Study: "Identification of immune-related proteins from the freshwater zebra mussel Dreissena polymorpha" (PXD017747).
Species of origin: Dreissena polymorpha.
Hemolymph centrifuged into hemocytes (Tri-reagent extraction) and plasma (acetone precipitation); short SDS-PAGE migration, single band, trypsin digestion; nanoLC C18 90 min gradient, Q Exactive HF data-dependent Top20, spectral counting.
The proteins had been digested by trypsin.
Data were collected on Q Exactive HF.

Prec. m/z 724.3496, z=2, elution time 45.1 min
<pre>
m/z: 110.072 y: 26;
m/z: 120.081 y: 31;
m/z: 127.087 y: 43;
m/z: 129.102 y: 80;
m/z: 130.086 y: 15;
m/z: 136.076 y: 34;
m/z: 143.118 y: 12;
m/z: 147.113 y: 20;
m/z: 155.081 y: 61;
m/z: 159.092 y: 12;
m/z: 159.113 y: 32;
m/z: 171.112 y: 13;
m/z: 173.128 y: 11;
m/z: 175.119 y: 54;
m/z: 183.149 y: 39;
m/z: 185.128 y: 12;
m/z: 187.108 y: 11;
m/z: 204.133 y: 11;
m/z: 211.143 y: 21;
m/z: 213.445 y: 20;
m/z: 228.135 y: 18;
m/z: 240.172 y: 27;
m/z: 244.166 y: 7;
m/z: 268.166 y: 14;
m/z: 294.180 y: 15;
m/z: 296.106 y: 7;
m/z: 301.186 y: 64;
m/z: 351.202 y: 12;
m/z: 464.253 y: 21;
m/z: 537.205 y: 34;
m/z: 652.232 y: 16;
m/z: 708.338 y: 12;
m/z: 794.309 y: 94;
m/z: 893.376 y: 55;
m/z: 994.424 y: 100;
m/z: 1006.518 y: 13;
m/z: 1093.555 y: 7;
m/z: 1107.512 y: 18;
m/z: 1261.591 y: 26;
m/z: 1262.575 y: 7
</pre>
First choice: SVGPITVAADC[Carbamidomethyl]SDR (prob. 0.99)
Modified residues: carbamidomethylation on C11
Molecular formula: C58H98N18O23S
Error: +5.1 ppm
Matched intensity: 40%
Source protein: Peptidase C1A papain C-terminal domain-containing protein (DPMN_152317, A0A9D4FH91)
Taxon: Dreissena polymorpha
Observed mass: 1446.685 Da
Specificity: one end was not made by the enzyme
Order taken from the database: S1-V2, G3-P4, C11-D13
Explained peaks:
mz,ion
159.113,a2
175.119,y1
187.108,b2
268.166,internal GPI
537.205,y4
652.232,y5
794.309,y7
893.376,y8
994.424,y9
1107.512,y10
1261.591,y12